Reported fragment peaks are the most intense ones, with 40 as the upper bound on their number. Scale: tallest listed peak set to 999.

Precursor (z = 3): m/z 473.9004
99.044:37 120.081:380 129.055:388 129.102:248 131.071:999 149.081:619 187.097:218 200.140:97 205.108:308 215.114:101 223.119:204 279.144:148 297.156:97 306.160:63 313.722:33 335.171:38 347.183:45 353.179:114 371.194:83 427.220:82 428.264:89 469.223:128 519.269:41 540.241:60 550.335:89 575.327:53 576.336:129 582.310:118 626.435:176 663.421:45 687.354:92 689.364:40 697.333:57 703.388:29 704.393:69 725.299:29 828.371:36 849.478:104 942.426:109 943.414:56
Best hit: INIHNMDLYMR (0.90)
Matched intensity: 13%; Bonds covered: 7 of 10; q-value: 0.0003; Source protein: DNA mismatch repair protein MSH2, putative (PF3D7_1427500, Q8ILI9); Protein's organism: Plasmodium falciparum; Observed mass: 1418.679 Da; Order taken from the database: I1-I3, M10-R11
Interpreted peaks: 200.140 (a2); 306.160 (y2); 353.179 (b6-H2O++); 469.223 (y3); 540.241 (y8++); 582.310 (y4); 697.333 (y5); 828.371 (y6); 942.426 (y7)

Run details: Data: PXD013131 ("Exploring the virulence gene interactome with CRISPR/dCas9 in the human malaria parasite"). The sample was obtained from Plasmodium falciparum 3D7. Sample details: strain: 3D7. Digest: trypsin. Instrument and fragmentation method: Q Exactive HF-X, HCD.